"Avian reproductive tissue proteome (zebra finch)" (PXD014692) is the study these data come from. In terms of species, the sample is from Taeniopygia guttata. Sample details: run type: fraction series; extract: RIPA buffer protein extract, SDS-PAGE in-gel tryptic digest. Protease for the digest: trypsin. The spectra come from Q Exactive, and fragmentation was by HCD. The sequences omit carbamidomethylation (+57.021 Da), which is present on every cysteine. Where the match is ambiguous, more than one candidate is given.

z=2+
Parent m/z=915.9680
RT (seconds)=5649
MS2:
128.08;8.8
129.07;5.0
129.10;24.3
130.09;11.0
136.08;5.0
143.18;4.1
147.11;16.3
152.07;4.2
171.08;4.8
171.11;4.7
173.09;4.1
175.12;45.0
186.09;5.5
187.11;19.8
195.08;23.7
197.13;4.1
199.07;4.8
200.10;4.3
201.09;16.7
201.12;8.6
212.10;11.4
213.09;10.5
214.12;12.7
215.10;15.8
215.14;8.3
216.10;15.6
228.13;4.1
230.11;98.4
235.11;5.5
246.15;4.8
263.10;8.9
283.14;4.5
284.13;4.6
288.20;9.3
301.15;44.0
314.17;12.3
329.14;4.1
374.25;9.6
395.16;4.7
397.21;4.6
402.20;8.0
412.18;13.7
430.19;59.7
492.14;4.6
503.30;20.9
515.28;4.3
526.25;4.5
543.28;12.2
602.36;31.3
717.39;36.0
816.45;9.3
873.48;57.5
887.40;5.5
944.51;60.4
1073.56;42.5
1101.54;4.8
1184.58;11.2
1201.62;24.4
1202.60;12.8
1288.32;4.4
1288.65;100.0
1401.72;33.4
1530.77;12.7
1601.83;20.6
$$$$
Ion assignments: 129.07 internal-AG, 173.09 internal-AE-CO, 175.12 y1, 187.11 internal-VS, 200.10 internal-QA, 201.09 internal-AE, 201.12 internal-IS, 212.10 b2-H2O, 213.09 b2-NH3, 215.10 internal-VD, 216.10 internal-SQ, 228.13 internal-AGV, 230.11 b2, 283.14 b3-H2O, 284.13 b3-NH3, 288.20 y2, 301.15 b3, 314.17 internal-AEI, 329.14 internal-QAE, 402.20 a4, 412.18 b4-H2O, 430.19 b4, 503.30 y4, 515.28 a5, 526.25 b5-NH3, 543.28 b5, 602.36 y5, 717.39 y6, 816.45 y7, 873.48 y8, 887.40 b8, 944.51 y9, 1073.56 y10, 1184.58 y11-NH3, 1201.62 y11, 1288.65 y12, 1401.72 y13, 1530.77 y14, 1601.83 y15
Putative peptide: TQAEISQEAGVDVSQLR
Confidence: almost certain, 99%
Mods: none
Formula: C75H127N23O30
Monoisotopic mass: 1829.9119 Da
Precursor mass error: +5.2 ppm
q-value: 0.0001